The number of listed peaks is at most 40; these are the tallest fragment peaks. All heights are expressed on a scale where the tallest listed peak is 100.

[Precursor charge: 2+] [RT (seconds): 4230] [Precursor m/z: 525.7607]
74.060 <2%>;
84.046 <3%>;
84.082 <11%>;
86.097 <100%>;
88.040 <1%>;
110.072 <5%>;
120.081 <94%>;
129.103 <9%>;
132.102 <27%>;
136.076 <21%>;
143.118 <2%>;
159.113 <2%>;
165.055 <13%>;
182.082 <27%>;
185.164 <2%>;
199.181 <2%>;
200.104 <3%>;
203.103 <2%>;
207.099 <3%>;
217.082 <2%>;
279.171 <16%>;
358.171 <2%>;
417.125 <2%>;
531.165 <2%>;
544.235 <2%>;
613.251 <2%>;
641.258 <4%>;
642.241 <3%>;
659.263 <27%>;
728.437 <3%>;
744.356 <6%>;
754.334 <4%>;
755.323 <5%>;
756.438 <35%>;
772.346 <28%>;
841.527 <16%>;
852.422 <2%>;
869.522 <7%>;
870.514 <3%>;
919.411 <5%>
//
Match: KNDEGDIFL
Confidence: very high
Close rivals: none
Modified residues: none | Molecular formula: C46H71N11O17 | Precursor error: +3.7 ppm | Matched intensity: 67% | Bonds covered: 5 of 8 | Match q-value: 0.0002 | Protein: Cysteine-rich motor neuron 1 protein (CRIM1, Q9NZV1) | Residues: 754-762 | Observed mass: 1049.507 Da | Order not fixed by the main ion series: K1-D3, E4-G5
Annotated peaks: 86.10: imm(L/I); 120.08: imm(F); 772.35: b7; 659.26: b6; 132.10: y1; 279.17: y2; 84.08: imm(K-NH3); 744.36: a7; 755.32: b7-NH3; 919.41: b8; 641.26: b6-H2O; 754.33: b7-H2O; 84.05: imm(E-H2O); 642.24: b6-NH3; 544.24: b5; 358.17: b3; 417.13: int DEGD; 88.04: imm(D)

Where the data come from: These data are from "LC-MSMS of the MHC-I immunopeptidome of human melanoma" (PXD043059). Sample source (organism): Homo sapiens. Sample details: extract: MHC class I immunoprecipitated peptides. Enzyme: none (no digestion step). Measured on orbitrap.